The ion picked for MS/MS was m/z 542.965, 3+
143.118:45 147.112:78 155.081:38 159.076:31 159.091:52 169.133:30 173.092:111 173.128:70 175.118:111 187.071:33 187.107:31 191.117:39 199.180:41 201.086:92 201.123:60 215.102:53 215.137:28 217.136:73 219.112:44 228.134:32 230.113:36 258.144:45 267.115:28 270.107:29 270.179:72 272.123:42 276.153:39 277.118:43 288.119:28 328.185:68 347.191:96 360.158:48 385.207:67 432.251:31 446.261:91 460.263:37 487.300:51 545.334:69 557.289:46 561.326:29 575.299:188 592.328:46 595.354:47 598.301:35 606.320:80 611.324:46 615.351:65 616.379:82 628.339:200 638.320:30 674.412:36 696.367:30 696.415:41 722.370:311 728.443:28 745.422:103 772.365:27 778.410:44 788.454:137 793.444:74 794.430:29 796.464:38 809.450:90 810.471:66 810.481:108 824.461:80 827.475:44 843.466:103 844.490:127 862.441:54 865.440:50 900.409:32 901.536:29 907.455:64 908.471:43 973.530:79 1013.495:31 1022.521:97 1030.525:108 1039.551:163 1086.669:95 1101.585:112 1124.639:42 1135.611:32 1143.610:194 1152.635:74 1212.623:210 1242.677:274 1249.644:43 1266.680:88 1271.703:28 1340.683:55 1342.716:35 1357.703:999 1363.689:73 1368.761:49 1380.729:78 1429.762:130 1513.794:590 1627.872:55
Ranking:
* LK[Formyl]DVLLQVDDERR | 0.85
PTMs: formylation on K2; Molecular formula: C69H119N21O24; Theoretical neutral mass: 1625.8737 Da; Explained intensity: 31%; Protein match: Myosin-9 (MYH9, P35579); Taxon: Homo sapiens; Precursor neutral mass: 1625.873 Da; Stretches of unproven order: L6-D10, E11-R12
Interpreted peaks: y1 175.12 | b2 270.18 | int(DVL) 328.19 | b3 385.21 | y3 460.26 | y7-NH3 900.41 | y8-NH3 1013.50 | y8 1030.53 | y9 1143.61 | y10 1242.68 | y11-NH3 1340.68 | y11 1357.70 | y12 1513.79

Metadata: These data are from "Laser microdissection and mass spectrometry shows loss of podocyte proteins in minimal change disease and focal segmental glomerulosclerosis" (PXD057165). The sample was taken from Homo sapiens. Sample details: material: kidney glomeruli (laser-microdissected, FFPE biopsy); clinical group: membranous nephropathy. The peptides result from digestion with trypsin. Analysis was carried out on Q Exactive.